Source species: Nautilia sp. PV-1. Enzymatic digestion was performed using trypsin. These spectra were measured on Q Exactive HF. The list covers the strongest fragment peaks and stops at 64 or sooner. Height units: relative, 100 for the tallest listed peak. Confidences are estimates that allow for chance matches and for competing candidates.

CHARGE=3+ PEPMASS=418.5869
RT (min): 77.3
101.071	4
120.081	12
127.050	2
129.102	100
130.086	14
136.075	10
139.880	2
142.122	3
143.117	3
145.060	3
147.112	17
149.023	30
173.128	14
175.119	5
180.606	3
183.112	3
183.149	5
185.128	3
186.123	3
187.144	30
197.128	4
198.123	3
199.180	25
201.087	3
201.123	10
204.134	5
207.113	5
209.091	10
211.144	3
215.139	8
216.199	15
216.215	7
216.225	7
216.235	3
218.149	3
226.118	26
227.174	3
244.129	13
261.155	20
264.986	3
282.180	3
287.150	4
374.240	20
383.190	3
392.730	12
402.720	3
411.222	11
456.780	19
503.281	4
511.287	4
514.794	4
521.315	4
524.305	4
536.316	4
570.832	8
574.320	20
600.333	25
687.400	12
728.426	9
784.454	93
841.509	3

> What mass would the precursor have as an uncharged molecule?
1252.739 Da, calculated as (m/z − 1.00728) × 3.

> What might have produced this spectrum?
ILDKPLAEIGGK
Confidence in the match: 99%

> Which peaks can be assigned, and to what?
[(129.10, "y1-H2O"), (130.09, "y1-NH3"), (147.11, "y1"), (186.12, "y2-H2O"), (199.18, "a2"), (204.13, "y2"), (227.17, "b2"), (244.13, "y3-NH3"), (261.16, "y3"), (282.18, "int(PLA)"), (374.24, "y4"), (392.73, "y8(2+)"), (411.22, "int(PLAE)"), (456.78, "y9(2+)"), (503.28, "y5"), (524.31, "int(PLAEI)"), (570.83, "y11(2+)"), (574.32, "y6"), (687.40, "y7"), (784.45, "y8")]

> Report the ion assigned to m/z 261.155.
The identity of the m/z 261.155 peak is y3: the last 3 residues (GGK), charge 1+.